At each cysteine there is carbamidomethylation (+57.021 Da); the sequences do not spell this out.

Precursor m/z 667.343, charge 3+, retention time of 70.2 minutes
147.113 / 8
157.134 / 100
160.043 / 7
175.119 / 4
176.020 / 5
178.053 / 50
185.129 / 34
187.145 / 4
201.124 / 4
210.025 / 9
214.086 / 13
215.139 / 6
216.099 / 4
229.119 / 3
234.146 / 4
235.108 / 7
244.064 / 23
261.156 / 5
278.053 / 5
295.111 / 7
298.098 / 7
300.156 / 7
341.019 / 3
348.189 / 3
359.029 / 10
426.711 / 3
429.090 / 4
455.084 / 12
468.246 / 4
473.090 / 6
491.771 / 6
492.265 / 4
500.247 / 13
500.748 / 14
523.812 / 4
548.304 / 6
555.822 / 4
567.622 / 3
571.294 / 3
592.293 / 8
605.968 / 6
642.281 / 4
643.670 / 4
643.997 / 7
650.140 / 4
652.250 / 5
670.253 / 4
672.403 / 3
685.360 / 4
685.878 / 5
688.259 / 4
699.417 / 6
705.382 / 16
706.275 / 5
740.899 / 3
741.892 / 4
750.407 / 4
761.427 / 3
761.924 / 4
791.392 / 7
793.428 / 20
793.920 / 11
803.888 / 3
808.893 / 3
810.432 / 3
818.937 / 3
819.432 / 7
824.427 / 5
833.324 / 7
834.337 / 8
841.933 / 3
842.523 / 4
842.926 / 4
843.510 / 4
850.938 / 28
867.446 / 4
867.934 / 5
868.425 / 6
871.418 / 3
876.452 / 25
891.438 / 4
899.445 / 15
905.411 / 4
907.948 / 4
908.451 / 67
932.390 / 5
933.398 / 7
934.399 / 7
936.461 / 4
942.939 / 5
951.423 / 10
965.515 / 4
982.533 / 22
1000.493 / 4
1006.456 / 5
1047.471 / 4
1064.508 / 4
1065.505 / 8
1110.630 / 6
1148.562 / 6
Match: ALDN(deam)SQM(ox)IKPSLHSLSNK, probability 55%; ALDNSQ(deam)M(ox)IKPSLHSLSNK, probability 40%
Too few site-determining ions to place the modification firmly.
Neutral mass: 1999.007 Da
Peaks accounted for under the best match:
  157.134 a2
  908.451 y16++
  185.129 b2
  850.938 y15++
  876.452 y16-CH4SO++
  982.533 y9
  793.428 y14++
  899.445 y16-H2O++
  500.748 b9-H2O++
  147.113 y1
  300.156 b3
  1110.630 y10
  605.968 y16+++
  548.304 y5
  491.771 y9++
  685.878 y12++
  261.156 y2
  555.822 y10++
  685.360 y6
  965.515 y9-NH3
  761.924 y14-CH4SO++ M+1
  216.099 int SQ
  201.124 int SL
  761.427 y14-CH4SO++
  841.933 y15-H2O++
  740.899 y13-H2O++
  818.937 y15-CH4SO++
  229.119 int LD
  348.189 y3

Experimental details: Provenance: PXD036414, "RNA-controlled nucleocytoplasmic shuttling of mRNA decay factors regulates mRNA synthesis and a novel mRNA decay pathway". This sample is of Saccharomyces cerevisiae origin. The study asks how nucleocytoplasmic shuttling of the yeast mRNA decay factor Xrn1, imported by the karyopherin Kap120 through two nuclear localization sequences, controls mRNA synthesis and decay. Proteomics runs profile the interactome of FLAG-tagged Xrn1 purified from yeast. The protease used was trypsin. Tandem mass spectra were obtained on Q Exactive by means of HCD fragmentation.